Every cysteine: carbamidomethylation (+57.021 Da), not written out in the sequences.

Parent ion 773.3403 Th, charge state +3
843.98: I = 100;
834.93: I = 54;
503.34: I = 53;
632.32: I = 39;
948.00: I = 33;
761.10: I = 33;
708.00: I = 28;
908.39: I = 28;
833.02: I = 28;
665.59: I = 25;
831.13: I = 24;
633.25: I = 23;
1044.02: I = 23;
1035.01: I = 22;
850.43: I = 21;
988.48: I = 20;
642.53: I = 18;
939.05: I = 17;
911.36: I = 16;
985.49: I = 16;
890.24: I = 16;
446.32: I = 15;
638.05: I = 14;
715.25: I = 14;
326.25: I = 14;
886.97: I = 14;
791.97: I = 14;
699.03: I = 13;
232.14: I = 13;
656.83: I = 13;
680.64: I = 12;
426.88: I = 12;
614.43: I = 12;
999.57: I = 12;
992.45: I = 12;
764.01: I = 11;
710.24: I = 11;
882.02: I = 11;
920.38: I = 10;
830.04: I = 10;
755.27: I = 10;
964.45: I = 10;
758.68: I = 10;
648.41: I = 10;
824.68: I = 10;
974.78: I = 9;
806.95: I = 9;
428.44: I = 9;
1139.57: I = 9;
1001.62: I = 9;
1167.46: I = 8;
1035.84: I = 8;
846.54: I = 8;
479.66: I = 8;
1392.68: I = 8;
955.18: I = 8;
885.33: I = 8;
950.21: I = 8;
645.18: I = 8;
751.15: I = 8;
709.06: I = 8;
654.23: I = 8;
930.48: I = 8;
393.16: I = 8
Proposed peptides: {"GGAGT[Phospho]PGGTLGFNYDQLEGDVGR": "fair, 80%", "GGAGTPGGT[Phospho]LGFNYDQLEGDVGR": "speculative, 5%"}
The peaks do not settle the modification site.
Neutral mass: 2316.999 Da
Peaks accounted for under the best match:
232.14 → y2
326.25 → b5-H3PO4
446.32 → y4
503.34 → y5
632.32 → y6
656.83 → b14-H2O(2+)
791.97 → y14(2+)
834.93 → b17-H2O(2+)
843.98 → b17(2+)
908.39 → b18(2+)
948.00 → y18(2+)
985.49 → b20-H2O(2+)
988.48 → y9
1035.01 → b21-H2O(2+)
1044.02 → b21(2+)
1167.46 → b13

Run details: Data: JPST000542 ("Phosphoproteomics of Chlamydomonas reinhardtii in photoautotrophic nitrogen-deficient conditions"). The study asks which phosphorylation events depend on the kinase TAR1 in Chlamydomonas reinhardtii under photoautotrophic nitrogen-deficient conditions with air containing 5% CO2. Wild type, the tar1-1 mutant and a third line (C1, probably a complemented line) were sampled at 0, 0.5 and 6 h, with four replicates each, for phosphoproteomics. The protease used was trypsin. The measurements were made on LTQ Orbitrap. MS2 resolution: low (0.5 m/z tolerance).